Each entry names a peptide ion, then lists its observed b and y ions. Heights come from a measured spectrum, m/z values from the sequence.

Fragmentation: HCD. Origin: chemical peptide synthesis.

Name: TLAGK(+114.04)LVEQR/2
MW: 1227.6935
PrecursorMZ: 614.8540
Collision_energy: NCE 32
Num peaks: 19
175.119 11 y1+
215.139 50 b2+
286.176 8 b3+
303.178 26 y2+
343.198 1 b4+
432.220 34 y3+
443.759 12 y6++
472.270 12 y7++
507.788 31 y8++
531.289 40 y4+
564.330 6 y9++
585.336 7 b5+
644.373 63 y5+
698.420 4 b6+
797.488 3 b7+
886.510 14 y6+
943.532 64 y7+
1014.569 100 y8+
1127.653 1 y9+

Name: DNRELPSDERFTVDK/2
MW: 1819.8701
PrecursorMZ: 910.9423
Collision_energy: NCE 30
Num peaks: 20
147.113 2 y1+
262.140 1 y2+
386.178 3 b3+
515.221 4 b4+
606.784 2 b10++
609.324 2 y5+
628.305 4 b5+
730.842 2 b12++
765.425 4 y6+
780.376 24 b13++
796.407 2 y13++
812.390 8 b7+
837.890 100 b14++
853.429 89 y14++
894.468 34 y7+
927.417 39 b8+
1056.459 2 b9+
1193.580 5 y10+
1306.664 2 y11+
1435.706 1 y12+

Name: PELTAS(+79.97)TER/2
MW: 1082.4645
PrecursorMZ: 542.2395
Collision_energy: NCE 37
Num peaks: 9
175.119 25 y1+
227.103 100 b2+
304.162 3 y2+
340.187 9 b3+
405.209 8 y3+
441.234 2 b4+
572.208 2 y4+
744.292 3 y6+
857.376 5 y7+

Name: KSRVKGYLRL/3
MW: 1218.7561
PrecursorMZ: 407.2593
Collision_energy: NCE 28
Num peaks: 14
132.102 3 y1+
288.203 2 y2+
300.203 4 b5++
311.190 1 y5++
328.714 2 b6++
375.237 1 y6++
401.287 5 y3+
410.245 2 b7++
471.304 9 b4+
502.822 4 y8++
546.338 100 y9++
564.350 4 y4+
599.399 1 b5+
621.372 18 y5+

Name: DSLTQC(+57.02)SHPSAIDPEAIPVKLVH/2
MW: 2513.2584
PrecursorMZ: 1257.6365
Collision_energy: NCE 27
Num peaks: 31
156.077 10 y1+
255.145 6 y2+
368.229 11 y3+
417.198 2 b4+
496.324 13 y4+
595.393 2 y5+
692.445 66 y6+
705.287 2 b6+
792.319 2 b7+
805.529 6 y7+
819.857 1 b15++
855.375 5 b16++
861.981 5 y16++
876.567 6 y8+
905.497 4 y17++
911.917 6 b17++
929.378 47 b8+
985.512 6 y18++
1049.541 3 y19++
1100.065 7 y20++
1102.662 100 y10+
1113.463 4 b10+
1130.568 46 b21++
1180.102 92 b22++
1184.500 5 b11+
1200.123 20 y22++
1217.689 7 y11+
1297.584 10 b12+
1330.773 2 y12+
1412.611 45 b13+
1585.895 6 y15+